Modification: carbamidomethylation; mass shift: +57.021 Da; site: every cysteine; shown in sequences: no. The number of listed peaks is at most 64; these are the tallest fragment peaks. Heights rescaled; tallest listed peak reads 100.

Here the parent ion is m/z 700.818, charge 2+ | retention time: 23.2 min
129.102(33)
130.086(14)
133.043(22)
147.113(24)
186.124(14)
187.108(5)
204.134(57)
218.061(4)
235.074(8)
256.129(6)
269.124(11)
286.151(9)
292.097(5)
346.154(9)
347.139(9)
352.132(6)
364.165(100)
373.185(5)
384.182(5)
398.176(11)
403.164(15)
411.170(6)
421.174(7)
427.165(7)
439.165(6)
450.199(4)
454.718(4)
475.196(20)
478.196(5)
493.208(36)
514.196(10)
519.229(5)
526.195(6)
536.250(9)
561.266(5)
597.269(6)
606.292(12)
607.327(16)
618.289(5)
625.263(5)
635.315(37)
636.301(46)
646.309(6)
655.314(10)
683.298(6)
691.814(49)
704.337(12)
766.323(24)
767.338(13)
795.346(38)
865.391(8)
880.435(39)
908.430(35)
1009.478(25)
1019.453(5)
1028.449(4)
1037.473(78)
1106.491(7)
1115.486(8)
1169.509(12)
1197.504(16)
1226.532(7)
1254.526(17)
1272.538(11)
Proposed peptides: {"ERSYVCIECGK": 0.99}
Molecular formula: C57H93N17O20S2 | Bond coverage: 10 of 10 | Residues whose order the peaks leave open: none
What each peak is: y1 147.113 | y2 204.134 | y3 364.165 | y4 493.208 | y5 606.292 | y6 766.323 | y7 865.391 | y8 1028.449 | y9 1115.486 | y10^2 636.301 | b2 286.151 | b3 373.185 | b4 536.250 | b5 635.315 | b6 795.346 | b6^2 398.176 | b7 908.430 | b7^2 454.718 | b8 1037.473 | b9 1197.504 | b10 1254.526 | y1-H2O 129.102 | y1-NH3 130.086 | y2-H2O 186.124 | y2-NH3 187.108 | y3-H2O 346.154 | y3-NH3 347.139 | y4-H2O 475.196 | b2-NH3 269.124 | b5-NH3 618.289 | b8-H2O 1019.453 | a7 880.435 | a8 1009.478 | a9 1169.509 | a10 1226.532 | prec-H2O^2 691.814 | int(CG) 218.061 | int(CIE) 403.164 | imm(C(cam)) 133.043

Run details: Sample conditions: run type: standard. The fragmentation method was HCD. The sample consists of synthetic peptides.